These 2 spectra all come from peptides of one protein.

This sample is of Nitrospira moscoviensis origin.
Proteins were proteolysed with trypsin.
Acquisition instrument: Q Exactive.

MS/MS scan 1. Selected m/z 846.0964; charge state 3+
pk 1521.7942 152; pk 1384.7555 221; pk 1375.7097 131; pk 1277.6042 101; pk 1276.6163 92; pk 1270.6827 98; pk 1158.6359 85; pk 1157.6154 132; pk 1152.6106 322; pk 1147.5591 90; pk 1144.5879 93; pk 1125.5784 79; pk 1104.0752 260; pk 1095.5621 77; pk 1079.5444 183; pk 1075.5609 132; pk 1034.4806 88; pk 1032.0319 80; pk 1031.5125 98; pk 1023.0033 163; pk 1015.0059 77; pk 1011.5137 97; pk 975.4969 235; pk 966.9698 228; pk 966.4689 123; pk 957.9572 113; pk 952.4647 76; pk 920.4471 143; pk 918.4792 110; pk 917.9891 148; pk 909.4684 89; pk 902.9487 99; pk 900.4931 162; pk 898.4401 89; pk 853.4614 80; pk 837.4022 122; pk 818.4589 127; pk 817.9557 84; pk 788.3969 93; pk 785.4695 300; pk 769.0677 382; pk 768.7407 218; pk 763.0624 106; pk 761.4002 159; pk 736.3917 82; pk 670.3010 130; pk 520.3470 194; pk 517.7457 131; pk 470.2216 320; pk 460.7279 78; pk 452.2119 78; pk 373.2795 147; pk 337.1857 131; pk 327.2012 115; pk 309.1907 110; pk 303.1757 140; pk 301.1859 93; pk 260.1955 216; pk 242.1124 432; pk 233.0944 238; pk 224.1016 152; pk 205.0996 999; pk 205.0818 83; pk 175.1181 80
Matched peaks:
m/z 260.1955: y2
m/z 373.2795: y3
m/z 520.3470: y4
m/z 785.4695: y6
m/z 900.4931: y7
m/z 1157.6154: y9
m/z 1384.7555: y11
m/z 1521.7942: y12
m/z 761.4002: y12++
m/z 817.9557: y13++
m/z 853.4614: y14++
m/z 917.9891: y15++
m/z 975.4969: y16++
m/z 1032.0319: y17++
m/z 1075.5609: y18++
m/z 1104.0752: y19++
m/z 1152.6106: y20++
m/z 233.0944: b2
m/z 909.4684: y15-NH3++
m/z 1095.5621: y19-NH3++
m/z 205.0996: a2
m/z 224.1016: internal PGS-H2O
m/z 242.1124: internal PGS
m/z 470.2216: internal PGSLD
m/z 818.4589: y13++ isotope
Peptide call: TMPGSLDEALHNLEKDHQFLLK
Probability: 99%
Also possible: none in contention

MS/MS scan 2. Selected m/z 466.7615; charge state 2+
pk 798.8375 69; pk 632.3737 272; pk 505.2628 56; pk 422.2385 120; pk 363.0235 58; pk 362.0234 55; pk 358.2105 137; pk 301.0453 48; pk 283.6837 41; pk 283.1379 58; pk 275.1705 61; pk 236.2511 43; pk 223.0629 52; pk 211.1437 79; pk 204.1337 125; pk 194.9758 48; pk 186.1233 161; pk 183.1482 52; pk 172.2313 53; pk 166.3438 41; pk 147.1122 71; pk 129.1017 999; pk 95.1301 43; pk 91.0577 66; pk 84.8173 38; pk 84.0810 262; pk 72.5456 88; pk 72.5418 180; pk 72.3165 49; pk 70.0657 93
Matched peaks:
m/z 147.1122: y1
m/z 204.1337: y2
m/z 275.1705: y3
m/z 422.2385: y4
m/z 632.3737: y6
m/z 129.1017: y1-H2O
m/z 186.1233: y2-H2O
m/z 283.1379: b3-H2O
m/z 358.2105: internal PLF
m/z 70.0657: imm(P)
m/z 84.0810: imm(K-NH3)
Peptide call: DGKPLFAGK
Probability: 99%
Also possible: none in contention

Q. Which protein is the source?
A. Glutamine synthetase (glnA, A0A0K2G9R8).

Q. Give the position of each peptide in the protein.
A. DGKPLFAGK (276-284), TMPGSLDEALHNLEKDHQFLLK (409-430).

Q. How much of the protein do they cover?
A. Coverage: 31 of 469 residues, 7%.